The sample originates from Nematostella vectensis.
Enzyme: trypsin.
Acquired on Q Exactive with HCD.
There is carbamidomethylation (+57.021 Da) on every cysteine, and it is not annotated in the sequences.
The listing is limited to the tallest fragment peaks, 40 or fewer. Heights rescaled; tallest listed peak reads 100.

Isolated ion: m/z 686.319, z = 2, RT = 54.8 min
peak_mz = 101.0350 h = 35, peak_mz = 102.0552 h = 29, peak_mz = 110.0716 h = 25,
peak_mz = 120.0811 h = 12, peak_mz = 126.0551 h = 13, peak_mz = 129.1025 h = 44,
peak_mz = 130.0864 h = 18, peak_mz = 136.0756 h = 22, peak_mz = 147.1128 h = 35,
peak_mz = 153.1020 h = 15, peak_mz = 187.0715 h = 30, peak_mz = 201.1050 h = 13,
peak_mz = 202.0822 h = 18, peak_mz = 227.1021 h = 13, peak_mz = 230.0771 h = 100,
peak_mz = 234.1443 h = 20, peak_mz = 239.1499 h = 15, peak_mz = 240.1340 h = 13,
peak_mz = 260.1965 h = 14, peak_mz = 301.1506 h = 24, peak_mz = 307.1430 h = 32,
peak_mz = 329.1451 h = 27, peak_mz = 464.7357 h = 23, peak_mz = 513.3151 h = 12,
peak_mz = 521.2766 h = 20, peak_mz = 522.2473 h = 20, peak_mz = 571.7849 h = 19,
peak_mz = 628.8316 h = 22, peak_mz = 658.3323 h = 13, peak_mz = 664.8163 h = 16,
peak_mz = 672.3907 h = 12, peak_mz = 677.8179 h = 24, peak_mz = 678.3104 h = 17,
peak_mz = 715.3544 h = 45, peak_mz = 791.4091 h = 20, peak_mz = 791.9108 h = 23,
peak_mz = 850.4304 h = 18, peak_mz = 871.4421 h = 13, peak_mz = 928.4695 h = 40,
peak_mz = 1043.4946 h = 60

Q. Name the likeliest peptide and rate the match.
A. (carb)-GEVDGGVGHTLCK
Match probability: 0.85
Also possible: n/a

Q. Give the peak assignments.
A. 147.1128 = y1+, 307.1430 = y2+, 521.2766 = y4+, 658.3323 = y5+, 715.3544 = y6+, 871.4421 = y8+, 928.4695 = y9+, 464.7357 = y9++, 1043.4946 = y10+, 522.2473 = y10++, 571.7849 = y11++, 101.0350 = b1+, 230.0771 = b2+, 329.1451 = b3+, 129.1025 = y1-H2O+, 130.0864 = y1-NH3+, 202.0822 = a2+, 301.1506 = a3+, 102.0552 = imm E, 110.0716 = imm H

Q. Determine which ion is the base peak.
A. The signal at m/z 230.0771 is annotated b2+: the first 2 residues (GE), charge 1+.